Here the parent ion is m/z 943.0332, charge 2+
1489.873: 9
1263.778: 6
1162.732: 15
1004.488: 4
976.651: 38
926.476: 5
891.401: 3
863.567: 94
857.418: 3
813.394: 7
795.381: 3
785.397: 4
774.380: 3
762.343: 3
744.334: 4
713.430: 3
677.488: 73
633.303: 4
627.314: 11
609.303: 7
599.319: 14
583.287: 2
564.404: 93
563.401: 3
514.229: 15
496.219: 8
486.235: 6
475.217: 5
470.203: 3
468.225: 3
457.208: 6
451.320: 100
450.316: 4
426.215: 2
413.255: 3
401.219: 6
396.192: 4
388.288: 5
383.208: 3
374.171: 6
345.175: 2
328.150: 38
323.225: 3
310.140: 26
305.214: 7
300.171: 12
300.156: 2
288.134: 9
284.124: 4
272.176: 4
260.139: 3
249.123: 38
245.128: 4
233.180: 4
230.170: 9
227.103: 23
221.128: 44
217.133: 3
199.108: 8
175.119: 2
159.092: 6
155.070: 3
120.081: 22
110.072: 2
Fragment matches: 451.320: y1 +K[+304.2071], 564.404: y2 +L, 677.488: y3 +L, 863.567: y4 +W, 976.651: y5 +L, 1162.732: y6 +W, 1263.778: y7 +T, 1489.873: y9 +PE, 249.123: b2 +TF, 396.192: b3 +F, 891.401: b7-H2O, 1004.488: b8-H2O, 221.128: a2, 199.108: internal PE-CO, 217.133: internal FP-CO, 227.103: internal PE, 245.128: internal FP, 260.139: internal TW-CO, 272.176: internal WL-CO, 288.134: internal TW, 300.171: internal WL, 310.140: internal PET-H2O, 328.150: internal PET, 374.171: internal FPE, 383.208: internal TWL-H2O, 401.219: internal TWL, 413.255: internal LWL, 475.217: internal FPET, 514.229: internal PETW, 627.314: internal PETWL, 813.394: internal PETWLW, 120.081: Imm-F, 159.092: Imm-W, 305.214: whole tag
Likeliest peptide: TFFPETWLWLLK[+304.2071]
Estimated confidence: confident
Modified residues: a TMTpro tag on K12; Calculated mass: 1884.0510 Da; Bond coverage: 9 of 11; Protein's organism: Python bivittatus; Precursor neutral mass: 1884.052 Da

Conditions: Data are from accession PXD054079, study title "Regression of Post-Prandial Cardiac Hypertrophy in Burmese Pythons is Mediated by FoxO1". Sample organism: Python bivittatus. Sample details: material: heart ventricle tissue; mixed: pooled feeding timepoints (TMT multiplex). Cleavage enzyme: trypsin. MS instrument: Q Exactive HF-X. The peak lists were processed by MaxQuant, which moves fragments of known charge to their 1+ m/z.